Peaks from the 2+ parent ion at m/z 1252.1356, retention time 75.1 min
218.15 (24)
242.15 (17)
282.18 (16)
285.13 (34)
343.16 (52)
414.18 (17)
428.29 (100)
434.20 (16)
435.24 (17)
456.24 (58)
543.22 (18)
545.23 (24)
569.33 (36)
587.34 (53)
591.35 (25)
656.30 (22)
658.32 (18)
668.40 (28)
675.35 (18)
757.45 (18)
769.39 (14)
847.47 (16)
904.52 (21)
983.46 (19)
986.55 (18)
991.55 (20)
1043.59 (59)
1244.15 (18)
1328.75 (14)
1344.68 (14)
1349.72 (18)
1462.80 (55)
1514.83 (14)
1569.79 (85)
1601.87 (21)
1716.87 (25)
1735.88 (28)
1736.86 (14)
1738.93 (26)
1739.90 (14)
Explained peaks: b2 = 285.13 | y15-H2O = 1716.87 | b5 = 656.30 | b4 = 543.22 | b3 = 414.18 | y3 = 435.24 | y7 = 847.47 | b6 = 769.39
Rank 1: FHEELLGNAEQIFQGLELPYR (90%)
Chemical formula: C115H171N29O34 | Calculated mass: 2502.2543 Da | Share of listed intensity explained: 15% | Precursor neutral mass: 2502.257 Da | Order not fixed by the main ion series: F1-H2, G7-Q14, G15-L18, P19-R21

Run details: Conditions of this sample: organism: Metallosphaera javensis; material: whole cells; treatment: none (host monoculture). The digest was prepared with trypsin. Measured on Orbitrap Exploris 480 (HCD).